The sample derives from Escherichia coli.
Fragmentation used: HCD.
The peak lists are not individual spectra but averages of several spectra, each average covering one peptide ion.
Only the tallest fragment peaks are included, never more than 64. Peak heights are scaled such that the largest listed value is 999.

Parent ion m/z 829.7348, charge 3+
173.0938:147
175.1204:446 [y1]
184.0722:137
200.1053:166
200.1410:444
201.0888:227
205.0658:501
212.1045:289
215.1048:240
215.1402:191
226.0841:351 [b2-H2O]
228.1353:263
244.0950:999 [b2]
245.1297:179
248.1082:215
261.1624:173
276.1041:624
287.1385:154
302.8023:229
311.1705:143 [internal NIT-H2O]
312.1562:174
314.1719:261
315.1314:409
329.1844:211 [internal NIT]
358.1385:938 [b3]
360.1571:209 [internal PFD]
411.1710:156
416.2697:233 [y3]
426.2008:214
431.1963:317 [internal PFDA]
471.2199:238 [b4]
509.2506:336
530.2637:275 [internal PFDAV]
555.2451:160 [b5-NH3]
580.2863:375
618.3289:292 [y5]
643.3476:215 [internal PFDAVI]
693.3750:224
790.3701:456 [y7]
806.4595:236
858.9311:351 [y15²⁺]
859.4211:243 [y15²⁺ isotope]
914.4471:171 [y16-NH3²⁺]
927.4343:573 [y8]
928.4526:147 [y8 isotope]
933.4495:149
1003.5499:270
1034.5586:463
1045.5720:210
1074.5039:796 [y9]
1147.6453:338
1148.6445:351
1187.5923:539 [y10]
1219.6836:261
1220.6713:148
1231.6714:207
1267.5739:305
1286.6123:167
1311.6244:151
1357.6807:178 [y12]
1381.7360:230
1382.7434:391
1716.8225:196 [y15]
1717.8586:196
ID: [Carbamyl]-AENITAQPFDAVIFHGDSDQLR
ID confidence: secure, 99%
Share of listed intensity explained: 45% | Cleavages seen: 12 of 21 | Protein's organism: Escherichia coli